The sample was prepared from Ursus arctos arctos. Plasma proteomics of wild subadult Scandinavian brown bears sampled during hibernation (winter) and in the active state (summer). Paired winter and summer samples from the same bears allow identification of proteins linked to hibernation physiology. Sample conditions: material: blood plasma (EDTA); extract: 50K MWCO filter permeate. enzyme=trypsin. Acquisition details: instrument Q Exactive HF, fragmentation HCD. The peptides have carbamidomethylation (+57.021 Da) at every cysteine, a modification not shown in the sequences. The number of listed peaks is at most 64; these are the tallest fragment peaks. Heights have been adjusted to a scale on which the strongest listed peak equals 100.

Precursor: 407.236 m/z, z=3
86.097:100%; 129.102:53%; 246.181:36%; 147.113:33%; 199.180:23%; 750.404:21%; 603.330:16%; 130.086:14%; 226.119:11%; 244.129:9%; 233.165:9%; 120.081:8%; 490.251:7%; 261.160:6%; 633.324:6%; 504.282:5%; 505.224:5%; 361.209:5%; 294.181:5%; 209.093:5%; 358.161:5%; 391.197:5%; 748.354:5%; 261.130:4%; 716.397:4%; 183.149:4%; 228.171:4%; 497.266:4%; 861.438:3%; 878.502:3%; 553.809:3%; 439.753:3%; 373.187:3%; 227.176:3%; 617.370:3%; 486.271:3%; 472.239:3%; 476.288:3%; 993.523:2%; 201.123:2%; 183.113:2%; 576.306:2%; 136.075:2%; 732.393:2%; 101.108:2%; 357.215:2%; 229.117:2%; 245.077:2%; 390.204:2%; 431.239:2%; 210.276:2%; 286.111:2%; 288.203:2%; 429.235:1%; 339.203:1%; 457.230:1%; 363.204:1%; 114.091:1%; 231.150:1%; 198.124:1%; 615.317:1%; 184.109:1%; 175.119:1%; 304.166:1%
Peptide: LLN(+0.98)KFLEDVK
Confidence in the match: 99%
Alternatives: none
Mods: deamidation on N3 | Monoisotopic mass: 1218.6860 Da | Intensity explained: 82% | Cleavages seen: 9 of 9 | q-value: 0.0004
Matched peaks:
86.097:100% [imm(L/I)]; 129.102:53% [y1-H2O]; 246.181:36% [y2]; 147.113:33% [y1]; 199.180:23% [a2]; 750.404:21% [y6]; 603.330:16% [y5]; 130.086:14% [y1-NH3]; 226.119:11% [unknown]; 244.129:9% [internal N(+0.98)K]; 233.165:9% [internal FL-CO]; 120.081:8% [imm(F)]; 490.251:7% [y4]; 261.160:6% [internal FL]; 633.324:6% [unknown]; 504.282:5% [internal LN(+0.98)KF]; 505.224:5% [unknown]; 361.209:5% [y3]; 294.181:5% [unknown]; 209.093:5% [unknown]; 358.161:5% [internal LED]; 391.197:5% [internal N(+0.98)KF]; 748.354:5% [unknown]; 261.130:4% [unknown]; 716.397:4% [unknown]; 183.149:4% [unknown]; 228.171:4% [y2-H2O]; 497.266:4% [y8 2+]; 861.438:3% [unknown]; 878.502:3% [y7]; 553.809:3% [y9 2+]; 439.753:3% [y7 2+]; 373.187:3% [unknown]; 227.176:3% [b2]; 617.370:3% [b5]; 486.271:3% [unknown]; 472.239:3% [y4-H2O]; 476.288:3% [unknown]; 993.523:2% [y8]; 201.123:2% [internal LN(+0.98)-CO]; 183.113:2% [unknown]; 576.306:2% [unknown]; 136.075:2% [unknown]; 732.393:2% [y6-H2O]; 101.108:2% [imm(K)]; 357.215:2% [b6-NH3 2+]; 229.117:2% [internal LN(+0.98)]; 245.077:2% [internal ED]; 390.204:2% [internal FLE]; 431.239:2% [y7-NH3 2+]; 210.276:2% [unknown]; 286.111:2% [unknown]; 288.203:2% [unknown]; 429.235:1% [unknown]; 339.203:1% [unknown]; 457.230:1% [internal LEDV]; 363.204:1% [unknown]; 114.091:1% [unknown]; 231.150:1% [unknown]; 198.124:1% [unknown]; 615.317:1% [unknown]; 184.109:1% [unknown]; 175.119:1% [unknown]; 304.166:1% [unknown]